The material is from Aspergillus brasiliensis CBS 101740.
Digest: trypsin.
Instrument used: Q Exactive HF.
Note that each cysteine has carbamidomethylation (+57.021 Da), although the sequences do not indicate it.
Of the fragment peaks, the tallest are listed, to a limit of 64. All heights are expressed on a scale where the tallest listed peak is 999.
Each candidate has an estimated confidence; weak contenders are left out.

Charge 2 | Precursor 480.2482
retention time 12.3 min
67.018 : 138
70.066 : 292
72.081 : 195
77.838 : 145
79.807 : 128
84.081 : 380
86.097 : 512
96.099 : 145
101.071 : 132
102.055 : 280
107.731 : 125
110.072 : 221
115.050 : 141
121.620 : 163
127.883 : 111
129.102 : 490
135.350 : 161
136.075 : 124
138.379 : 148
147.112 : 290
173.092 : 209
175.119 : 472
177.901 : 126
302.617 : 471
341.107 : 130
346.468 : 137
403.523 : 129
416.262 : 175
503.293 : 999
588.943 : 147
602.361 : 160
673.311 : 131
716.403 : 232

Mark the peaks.
175.119: y1 +R, 416.262: y3 +QI, 503.293: y4 +S, 602.361: y5 +V, 716.403: y6 +N, 115.050: b2 +GG, 341.107: b4-NH3, 72.081: Imm-V, 86.097: Imm-L/I, 101.071: Imm-Q, 102.055: Imm-E

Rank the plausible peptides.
{"GGENVSQIR": "confident, 99%"}